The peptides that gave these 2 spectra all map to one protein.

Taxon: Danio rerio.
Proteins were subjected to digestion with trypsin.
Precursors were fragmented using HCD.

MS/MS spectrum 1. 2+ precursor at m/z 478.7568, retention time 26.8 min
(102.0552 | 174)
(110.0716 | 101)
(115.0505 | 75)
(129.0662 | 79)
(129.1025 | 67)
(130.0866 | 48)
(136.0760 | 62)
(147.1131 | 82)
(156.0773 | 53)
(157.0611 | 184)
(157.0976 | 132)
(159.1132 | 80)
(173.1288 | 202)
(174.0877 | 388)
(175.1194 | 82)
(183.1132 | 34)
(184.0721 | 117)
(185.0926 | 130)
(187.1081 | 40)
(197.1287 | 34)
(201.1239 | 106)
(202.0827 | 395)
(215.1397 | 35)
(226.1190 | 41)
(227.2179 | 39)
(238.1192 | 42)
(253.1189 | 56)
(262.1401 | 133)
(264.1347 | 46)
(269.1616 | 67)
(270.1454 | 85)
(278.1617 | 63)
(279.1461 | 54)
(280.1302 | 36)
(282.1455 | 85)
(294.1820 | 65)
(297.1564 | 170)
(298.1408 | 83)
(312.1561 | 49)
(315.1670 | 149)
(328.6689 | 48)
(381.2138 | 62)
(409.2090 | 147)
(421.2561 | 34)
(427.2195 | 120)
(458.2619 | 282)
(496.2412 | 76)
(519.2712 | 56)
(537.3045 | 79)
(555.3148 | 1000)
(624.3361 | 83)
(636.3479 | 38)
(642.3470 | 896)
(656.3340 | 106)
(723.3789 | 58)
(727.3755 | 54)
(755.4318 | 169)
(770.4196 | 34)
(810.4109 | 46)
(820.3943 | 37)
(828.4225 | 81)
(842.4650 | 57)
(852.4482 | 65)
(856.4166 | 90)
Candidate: NSISPPVDK (firm)
What each peak is: 129.1025 [y1-H2O] | 130.0866 [y1-NH3] | 147.1131 [y1] | 157.0976 [internal SP-CO] | 173.1288 [internal SI-CO] | 174.0877 [a2] | 183.1132 [internal SI-H2O] | 184.0721 [b2-H2O] | 185.0926 [internal SP] | 197.1287 [internal PV] | 201.1239 [internal SI] | 202.0827 [b2] | 262.1401 [y2] | 264.1347 [internal SPP-H2O] | 278.1617 [y5 2+] | 282.1455 [internal SPP] | 294.1820 [internal PPV] | 297.1564 [b3-H2O] | 298.1408 [b3-NH3] | 312.1561 [internal PVD] | 315.1670 [b3] | 381.2138 [internal SPPV] | 409.2090 [internal PPVD] | 458.2619 [y4] | 537.3045 [y5-H2O] | 555.3148 [y5] | 624.3361 [y6-H2O] | 642.3470 [y6] | 755.4318 [y7] | 842.4650 [y8]

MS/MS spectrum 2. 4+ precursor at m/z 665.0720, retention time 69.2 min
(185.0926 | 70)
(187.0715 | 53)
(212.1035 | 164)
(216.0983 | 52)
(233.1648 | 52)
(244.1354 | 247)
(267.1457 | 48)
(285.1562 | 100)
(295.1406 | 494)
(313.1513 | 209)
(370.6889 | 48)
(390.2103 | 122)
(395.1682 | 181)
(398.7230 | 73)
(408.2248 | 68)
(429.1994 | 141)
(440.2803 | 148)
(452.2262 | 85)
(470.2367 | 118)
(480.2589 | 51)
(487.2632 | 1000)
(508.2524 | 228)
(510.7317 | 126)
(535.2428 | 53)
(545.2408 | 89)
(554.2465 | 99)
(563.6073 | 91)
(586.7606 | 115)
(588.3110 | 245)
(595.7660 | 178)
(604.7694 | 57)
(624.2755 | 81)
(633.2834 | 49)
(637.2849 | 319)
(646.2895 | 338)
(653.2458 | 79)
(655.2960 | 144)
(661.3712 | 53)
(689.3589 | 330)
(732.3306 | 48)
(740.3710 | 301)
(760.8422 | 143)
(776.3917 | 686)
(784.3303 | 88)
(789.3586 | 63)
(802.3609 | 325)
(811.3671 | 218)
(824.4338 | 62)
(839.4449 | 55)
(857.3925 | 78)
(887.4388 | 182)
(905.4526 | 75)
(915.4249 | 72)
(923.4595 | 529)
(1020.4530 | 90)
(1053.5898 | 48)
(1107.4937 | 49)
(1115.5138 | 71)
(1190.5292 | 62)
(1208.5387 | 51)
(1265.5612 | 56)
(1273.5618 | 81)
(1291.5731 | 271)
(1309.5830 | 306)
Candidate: DAAHLPHDYSTTPGGTLFSTTPGGTR (firm)
What each peak is: 187.0715 [b2] | 212.1035 [internal PGG] | 216.0983 [internal GGT] | 244.1354 [y5 2+] | 313.1513 [internal TPGG] | 390.2103 [y4] | 395.1682 [b4] | 429.1994 [b8 2+] | 470.2367 [y5-NH3] | 480.2589 [a5] | 487.2632 [y5] | 508.2524 [b5] | 510.7317 [b9 2+] | 545.2408 [b10-H2O 2+] | 554.2465 [b10 2+] | 588.3110 [y6] | 595.7660 [b11-H2O 2+] | 604.7694 [b11 2+] | 646.2895 [b12-H2O 2+] | 655.2960 [b12 2+] | 689.3589 [y7] | 732.3306 [b14 2+] | 760.8422 [b15 2+] | 776.3917 [y8] | 802.3609 [b16-H2O 2+] | 811.3671 [b16 2+] | 857.3925 [b8] | 905.4526 [y9-H2O] | 923.4595 [y9] | 1020.4530 [b9] | 1107.4937 [b10] | 1190.5292 [b11-H2O] | 1208.5387 [b11] | 1291.5731 [b12-H2O] | 1309.5830 [b12]

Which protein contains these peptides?
Eukaryotic translation initiation factor 4E-binding protein 1 (eif4ebp1, Q6PFS8).

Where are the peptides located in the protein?
DAAHLPHDYSTTPGGTLFSTTPGGTR (23-48), NSISPPVDK (100-108).

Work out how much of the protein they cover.
35 of 120 residues covered (29%).